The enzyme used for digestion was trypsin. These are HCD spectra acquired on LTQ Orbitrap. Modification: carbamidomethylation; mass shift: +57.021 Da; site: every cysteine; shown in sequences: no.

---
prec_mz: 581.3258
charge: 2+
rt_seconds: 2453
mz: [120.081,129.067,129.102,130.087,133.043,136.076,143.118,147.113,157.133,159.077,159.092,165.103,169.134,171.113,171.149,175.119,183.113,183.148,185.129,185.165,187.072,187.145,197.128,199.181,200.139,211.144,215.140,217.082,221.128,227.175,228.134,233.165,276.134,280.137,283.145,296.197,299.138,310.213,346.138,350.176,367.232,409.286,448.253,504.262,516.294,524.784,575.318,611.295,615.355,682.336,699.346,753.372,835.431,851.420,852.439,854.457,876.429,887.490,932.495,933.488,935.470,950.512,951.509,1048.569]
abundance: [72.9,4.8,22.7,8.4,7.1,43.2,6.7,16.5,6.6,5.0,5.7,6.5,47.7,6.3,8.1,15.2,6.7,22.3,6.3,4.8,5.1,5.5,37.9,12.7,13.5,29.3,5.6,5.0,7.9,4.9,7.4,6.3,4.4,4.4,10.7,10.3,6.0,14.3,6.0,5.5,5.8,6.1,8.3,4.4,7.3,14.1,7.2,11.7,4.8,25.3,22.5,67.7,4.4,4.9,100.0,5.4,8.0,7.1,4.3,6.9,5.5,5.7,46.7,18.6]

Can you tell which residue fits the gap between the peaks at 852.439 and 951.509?
The gap is 99.070, which matches valine (V), residue mass 99.068.

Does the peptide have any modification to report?
No, none to report.

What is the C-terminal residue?
R, that is, arginine.

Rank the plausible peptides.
{"LPVVAACIYR": 0.99}

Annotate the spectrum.
175.119 is y1, 611.295 is y4, 682.336 is y5, 753.372 is y6, 852.439 is y7, 951.509 is y8, 1048.569 is y9, 524.784 is y9++, 211.144 is b2, 310.213 is b3, 409.286 is b4, 183.148 is a2, 143.118 is internal VA-CO, 169.134 is internal PV-CO, 171.113 is internal VA, 197.128 is internal PV, 296.197 is internal PVV, 367.232 is internal PVVA, 133.043 is imm C(cam), 136.076 is imm Y

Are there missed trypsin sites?
Missed sites: 0.

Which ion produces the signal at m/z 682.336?
The ion observed at m/z 682.336 is y5. It represents the last 5 residues (ACIYR), charge 1+.

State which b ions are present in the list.
b2, b3 and b4.